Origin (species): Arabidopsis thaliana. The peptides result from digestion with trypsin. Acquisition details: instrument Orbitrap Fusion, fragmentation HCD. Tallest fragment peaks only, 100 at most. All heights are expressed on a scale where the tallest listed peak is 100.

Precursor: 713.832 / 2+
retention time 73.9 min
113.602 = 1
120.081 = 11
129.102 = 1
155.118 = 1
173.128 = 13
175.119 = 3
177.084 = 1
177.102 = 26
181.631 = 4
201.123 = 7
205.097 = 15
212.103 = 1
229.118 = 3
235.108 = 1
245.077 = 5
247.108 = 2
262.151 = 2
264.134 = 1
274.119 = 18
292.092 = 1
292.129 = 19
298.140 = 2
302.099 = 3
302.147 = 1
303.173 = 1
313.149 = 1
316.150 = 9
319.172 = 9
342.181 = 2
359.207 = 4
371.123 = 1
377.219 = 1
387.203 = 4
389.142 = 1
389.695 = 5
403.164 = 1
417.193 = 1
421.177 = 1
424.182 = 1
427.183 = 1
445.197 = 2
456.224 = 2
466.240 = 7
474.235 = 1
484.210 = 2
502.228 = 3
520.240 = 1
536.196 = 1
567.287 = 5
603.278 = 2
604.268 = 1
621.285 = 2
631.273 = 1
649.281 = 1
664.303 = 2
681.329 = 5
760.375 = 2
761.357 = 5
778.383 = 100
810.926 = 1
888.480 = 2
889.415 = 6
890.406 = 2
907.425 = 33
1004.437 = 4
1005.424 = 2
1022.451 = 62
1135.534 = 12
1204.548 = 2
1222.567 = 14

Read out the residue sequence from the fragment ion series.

The neutral mass is 1425.649 Da for the 2+ precursor at m/z 713.832.

Start at 19.018 (water plus a proton) and follow the y series from the C-terminus:
y1 175.119: +156.101 = R
y2 262.151: +87.032 = S
y3 319.172: +57.021 = G
y4 466.240: +147.068 = F
y5 567.287: +101.047 = T
y6 681.329: +114.042 = N
y7 778.383: +97.054 = P
y8 907.425: +129.042 = E
y9 1022.451: +115.026 = D
y10 1135.534: +113.083 = L/I
y11 1222.567: +87.033 = S
Last y ion to whole peptide (MH+): 204.09 = a gap (could be F + G, in either order)

Starting from a proton (1.007), the b series reads from the N-terminus:
b2 205.097: +204.090 = a gap (could be F + G, in either order)
b3 292.129: +87.032 = S
b5 520.240: +228.111 = a gap (could be D + L/I, or E + V, or M + P, in either order)
b6 649.281: +129.041 = E

These steps get as far as {204.090}SLDEPNTFGSR, leaving the gaps open. Each L may be isoleucine.

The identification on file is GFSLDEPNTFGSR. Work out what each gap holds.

GF weighs 204.090, for the gap of 204.090.
Peptide mass: 1425.652 Da (calculated).

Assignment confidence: high, 99%
Peak labels:
778.383 → y7
1022.451 → y9
907.425 → y8
177.102 → a2
292.129 → b3
274.119 → b3-H2O
205.097 → b2
1222.567 → y11
173.128 → int(SL-CO)
1135.534 → y10
120.081 → immonium F
316.150 → int(SLD)
319.172 → y3
466.240 → y4
201.123 → int(SL)
889.415 → y8-H2O
567.287 → y5
761.357 → y7-NH3
245.077 → int(DE)
389.695 → y7²⁺
681.329 → y6
387.203 → b4-H2O
1004.437 → y9-H2O
175.119 → y1
502.228 → b5-H2O
229.118 → int(LD)
760.375 → y7-H2O
603.278 → y11-NH3²⁺
1005.424 → y9-NH3
890.406 → y8-NH3
262.151 → y2
298.140 → int(SLD-H2O)
664.303 → y6-NH3
621.285 → a6
1204.548 → y11-H2O
212.103 → int(PN)
313.149 → int(PNT)
235.108 → int(FS)
649.281 → b6
520.240 → b5
604.268 → int(PNTFGS)
302.147 → y3-NH3
631.273 → b6-H2O
264.134 → a3